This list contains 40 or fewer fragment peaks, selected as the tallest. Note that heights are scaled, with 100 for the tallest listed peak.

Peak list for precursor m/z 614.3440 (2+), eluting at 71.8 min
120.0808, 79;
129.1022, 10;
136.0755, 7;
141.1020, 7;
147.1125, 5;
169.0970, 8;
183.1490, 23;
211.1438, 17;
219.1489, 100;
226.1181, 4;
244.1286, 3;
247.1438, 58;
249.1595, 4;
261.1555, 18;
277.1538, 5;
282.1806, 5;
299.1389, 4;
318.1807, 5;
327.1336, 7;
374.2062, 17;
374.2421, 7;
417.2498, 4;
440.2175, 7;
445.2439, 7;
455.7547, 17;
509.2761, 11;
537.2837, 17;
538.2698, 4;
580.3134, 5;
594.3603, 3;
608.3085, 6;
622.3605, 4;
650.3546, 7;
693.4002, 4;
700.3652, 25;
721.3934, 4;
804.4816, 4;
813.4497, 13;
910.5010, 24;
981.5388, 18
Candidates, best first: {"FVAPLYYINK": "99%"}
PTMs: none; Molecular formula: C62H90N12O14; Calculated mass: 1226.6699 Da; Explained intensity: 88%; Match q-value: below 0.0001; Protein match: Sulfate transporter (SLC26A2, P50443); Residues: 583-592
Fragment annotation: 219.1489 a(2) | 120.0808 imm(F) | 247.1438 b(2) | 700.3652 y(5) | 910.5010 y(7) | 183.1490 int PL-CO | 981.5388 y(8) | 261.1555 y(2) | 211.1438 int PL | 374.2062 int PLY | 455.7547 y(7)++ | 813.4497 y(6) | 129.1022 y(1)-H2O | 169.0970 int AP | 440.2175 int LYY | 327.1336 int YY | 650.3546 int PLYYI | 445.2439 int APLY | 374.2421 y(3) | 141.1020 int AP-CO | 136.0755 imm(Y) | 277.1538 int LY | 318.1807 b(3) | 147.1125 y(1) | 282.1806 int APL | 249.1595 int LY-CO | 299.1389 int YY-CO | 244.1286 y(2)-NH3

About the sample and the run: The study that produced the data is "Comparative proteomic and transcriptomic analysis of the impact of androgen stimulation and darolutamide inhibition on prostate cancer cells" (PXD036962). The sample under study is from Homo sapiens. Androgen-sensitive VCaP prostate cancer cells were stimulated with the synthetic androgen R1881 and treated with the AR antagonist darolutamide, and profiled by label-free proteomics at two time points. The study compares protein responses with transcript responses to androgen stimulation and AR inhibition. Conditions of this sample: strain: VCaP; material: prostate cancer cell line. The proteins were cleaved with trypsin. Recorded with HCD fragmentation (instrument: Q Exactive Plus).